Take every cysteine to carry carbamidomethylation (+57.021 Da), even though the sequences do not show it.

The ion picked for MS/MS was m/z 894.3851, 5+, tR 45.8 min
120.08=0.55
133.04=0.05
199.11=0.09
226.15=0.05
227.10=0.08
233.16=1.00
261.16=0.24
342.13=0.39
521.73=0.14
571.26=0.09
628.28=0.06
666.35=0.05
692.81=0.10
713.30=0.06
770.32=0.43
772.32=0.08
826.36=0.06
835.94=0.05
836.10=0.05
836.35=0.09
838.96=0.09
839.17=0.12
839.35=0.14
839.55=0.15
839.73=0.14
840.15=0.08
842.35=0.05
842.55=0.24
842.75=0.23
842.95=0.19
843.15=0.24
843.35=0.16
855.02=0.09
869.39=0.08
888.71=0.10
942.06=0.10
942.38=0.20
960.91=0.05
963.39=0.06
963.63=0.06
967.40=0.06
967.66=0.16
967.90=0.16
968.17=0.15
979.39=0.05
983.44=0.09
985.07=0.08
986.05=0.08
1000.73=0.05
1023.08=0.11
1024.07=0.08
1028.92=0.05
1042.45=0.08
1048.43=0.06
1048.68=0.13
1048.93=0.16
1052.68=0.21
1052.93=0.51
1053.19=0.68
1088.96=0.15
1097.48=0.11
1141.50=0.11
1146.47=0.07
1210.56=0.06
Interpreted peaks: 713.30 y5, 770.32 y6, 869.39 y7, 983.44 y8, 1097.48 y9, 1210.56 y10, 1088.96 y18²⁺, 855.02 y22³⁺, 888.71 y23³⁺, 942.06 y24³⁺, 985.07 y25³⁺, 1023.08 y26³⁺, 842.35 y36⁵⁺, 261.16 b2, 233.16 a2, 342.13 internal-PED, 666.35 internal-PEDPKV, 120.08 F immonium, 133.04 C(cam) immonium, 842.55 y36⁵⁺ iso1, 842.75 y36⁵⁺ iso2, 842.95 y36⁵⁺ iso3
Leading candidate: FIPEDPKVCTDVNECTSGQNPCHSSTHCLNNVGSYQCR (highly likely)
Error: +1.3 ppm
Matched intensity: 46%
Cleavages seen: 13 of 37
Measured neutral mass: 4466.889 Da
Order not fixed by the main ion series: F1-I2, P3-V12, S17-N20, P21-C28, S34-R38

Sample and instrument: Material from Homo sapiens was analysed. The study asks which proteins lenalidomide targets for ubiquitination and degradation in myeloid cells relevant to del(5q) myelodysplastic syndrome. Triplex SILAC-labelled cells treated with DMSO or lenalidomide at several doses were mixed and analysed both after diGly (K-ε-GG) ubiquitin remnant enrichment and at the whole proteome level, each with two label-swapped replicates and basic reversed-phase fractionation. Proteins were proteolysed with trypsin. Fragment ions were generated by HCD.